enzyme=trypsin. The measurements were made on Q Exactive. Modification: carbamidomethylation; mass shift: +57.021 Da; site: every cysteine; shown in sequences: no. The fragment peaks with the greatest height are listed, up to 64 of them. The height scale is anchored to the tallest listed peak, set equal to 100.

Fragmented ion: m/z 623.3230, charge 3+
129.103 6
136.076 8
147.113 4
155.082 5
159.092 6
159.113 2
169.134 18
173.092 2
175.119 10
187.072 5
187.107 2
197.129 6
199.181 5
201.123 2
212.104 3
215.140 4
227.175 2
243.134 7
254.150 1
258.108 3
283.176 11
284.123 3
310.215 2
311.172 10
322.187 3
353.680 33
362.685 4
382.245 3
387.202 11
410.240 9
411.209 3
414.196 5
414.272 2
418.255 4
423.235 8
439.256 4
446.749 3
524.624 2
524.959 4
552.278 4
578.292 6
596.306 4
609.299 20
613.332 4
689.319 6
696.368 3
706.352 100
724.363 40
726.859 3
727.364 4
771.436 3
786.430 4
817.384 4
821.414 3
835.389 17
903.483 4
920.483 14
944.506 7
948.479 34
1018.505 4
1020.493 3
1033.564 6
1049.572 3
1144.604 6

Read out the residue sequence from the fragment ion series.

Precursor m/z = 623.3230, charge = 3+, neutral mass = 1866.947 Da.

y ladder (C-terminus first), start = water + proton (19.018):
y1 175.119: +156.101 = R
y2 322.187: +147.068 = F
y3 423.235: +101.048 = T
y4 552.278: +129.043 = E
y5 609.299: +57.021 = G
y6 706.352: +97.053 = P
y7 835.389: +129.037 = E
y8 948.479: +113.090 = L/I
y10 1144.604: +196.125 = a mass that would fit P + V
Subtracting the last y ion from MH+: 723.35 = an unassigned stretch

Start at 1.007 (a proton) and follow the b series from the N-terminus:
b2 155.082: +154.075 = a mass that would fit G + P
b3 212.104: +57.022 = G
b4 311.172: +99.068 = V
b5 410.240: +99.068 = V
b? 596.306: +186.066 = a mass that would fit W, or A + D, or E + G
b? 724.363: +128.057 = Q
b? 821.414: +97.051 = P
b? 920.483: +99.069 = V
b? 1033.564: +113.081 = L/I

From these steps alone: <154.075>GVV<186.066>QPVLEPGETFR. I and L are not distinguished.

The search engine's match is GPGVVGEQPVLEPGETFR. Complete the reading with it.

- GP: calculated 154.074, observed 154.075
- GE: calculated 186.064, observed 186.066
Whole peptide: calculated 1866.948 Da, measured 1866.947.

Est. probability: 0.99
Peak labels: b_2+ = 155.082, internal PV-CO = 169.134, y_1+ = 175.119, internal GE = 187.072, internal PV = 197.129, b_3+ = 212.104, internal LE-CO = 215.140, internal LE = 243.134, internal PGV = 254.150, internal EQ = 258.108, a_4+ = 283.176, internal EPG = 284.123, internal PVL = 310.215, b_4+ = 311.172, y_2+ = 322.187, y_6++ = 353.680, a_5+ = 382.245, b_5+ = 410.240, internal VGEQ = 414.196, y_3+ = 423.235, internal PVLE = 439.256, y_4+ = 552.278, b_7-H2O+ = 578.292, b_7+ = 596.306, y_5+ = 609.299, y_6-NH3+ = 689.319, a_8+ = 696.368, y_6+ = 706.352, b_8+ = 724.363, y_7-H2O+ = 817.384, b_9+ = 821.414, y_7+ = 835.389, b_10+ = 920.483, y_8+ = 948.479, b_11+ = 1033.564, y_10+ = 1144.604